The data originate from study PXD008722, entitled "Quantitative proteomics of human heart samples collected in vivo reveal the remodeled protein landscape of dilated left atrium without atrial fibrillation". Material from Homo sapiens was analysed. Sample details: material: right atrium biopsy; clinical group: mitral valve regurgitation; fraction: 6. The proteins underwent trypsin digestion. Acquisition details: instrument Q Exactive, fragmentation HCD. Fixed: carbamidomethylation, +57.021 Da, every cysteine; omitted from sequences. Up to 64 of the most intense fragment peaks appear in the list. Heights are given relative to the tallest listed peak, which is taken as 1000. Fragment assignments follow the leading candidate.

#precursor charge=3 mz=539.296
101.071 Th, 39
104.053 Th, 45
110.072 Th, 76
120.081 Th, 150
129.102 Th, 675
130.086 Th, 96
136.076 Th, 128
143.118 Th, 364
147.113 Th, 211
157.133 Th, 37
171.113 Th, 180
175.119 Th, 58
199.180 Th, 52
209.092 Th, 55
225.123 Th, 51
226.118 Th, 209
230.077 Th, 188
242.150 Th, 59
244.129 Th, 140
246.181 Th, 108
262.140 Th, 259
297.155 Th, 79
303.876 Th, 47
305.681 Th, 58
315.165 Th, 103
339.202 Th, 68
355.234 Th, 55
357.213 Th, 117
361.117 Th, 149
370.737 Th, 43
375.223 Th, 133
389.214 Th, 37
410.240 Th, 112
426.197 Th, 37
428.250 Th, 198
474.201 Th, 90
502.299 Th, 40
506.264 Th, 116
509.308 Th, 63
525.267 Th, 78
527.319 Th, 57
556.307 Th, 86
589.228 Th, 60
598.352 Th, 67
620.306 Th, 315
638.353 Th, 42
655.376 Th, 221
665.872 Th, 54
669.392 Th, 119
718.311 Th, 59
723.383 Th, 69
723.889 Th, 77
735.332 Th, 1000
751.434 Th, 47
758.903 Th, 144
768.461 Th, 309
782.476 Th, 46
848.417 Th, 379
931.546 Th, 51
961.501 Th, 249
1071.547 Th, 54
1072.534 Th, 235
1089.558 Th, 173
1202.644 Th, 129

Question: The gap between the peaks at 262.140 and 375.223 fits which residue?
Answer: The separation is 113.083, consistent with leucine or isoleucine (L/I) at residue mass 113.084.

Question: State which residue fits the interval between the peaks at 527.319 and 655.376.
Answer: They sit 128.057 apart, and that matches glutamine (Q) (residue mass 128.059).

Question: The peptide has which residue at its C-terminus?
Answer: K, that is, lysine.

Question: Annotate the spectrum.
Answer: [(101.071, "imm. Q"), (104.053, "imm. M"), (129.102, "y_1-18"), (130.086, "y_1-17"), (143.118, "a_2"), (147.113, "y_1"), (171.113, "b_2"), (230.077, "int. N[Deamidated]N"), (242.150, "int. IQ"), (244.129, "y_2-18"), (262.140, "y_2"), (315.165, "int. ADK"), (355.234, "int. IQL"), (357.213, "y_3-18"), (361.117, "int. N[Deamidated]NM"), (375.223, "y_3"), (428.250, "int. ADKI"), (474.201, "int. IN[Deamidated]NM"), (506.264, "y_4"), (509.308, "b_5-18"), (527.319, "b_5"), (620.306, "y_5"), (638.353, "b_6-17"), (655.376, "b_6"), (665.872, "y_11^2"), (718.311, "y_6-17"), (723.383, "y_12^2"), (723.889, "y_12^2 M+1"), (735.332, "y_6"), (751.434, "b_7-17"), (758.903, "y_13^2"), (768.461, "b_7"), (848.417, "y_7"), (961.501, "y_8"), (1071.547, "y_9-18"), (1072.534, "y_9-17"), (1089.558, "y_9"), (1202.644, "y_10")]

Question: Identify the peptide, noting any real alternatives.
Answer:
1. VADKIQLIN[Deamidated]NMLDK: 95%

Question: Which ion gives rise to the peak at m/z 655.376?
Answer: Peak at m/z 655.376, assigned b_6: the first 6 residues (VADKIQ), charge 1+.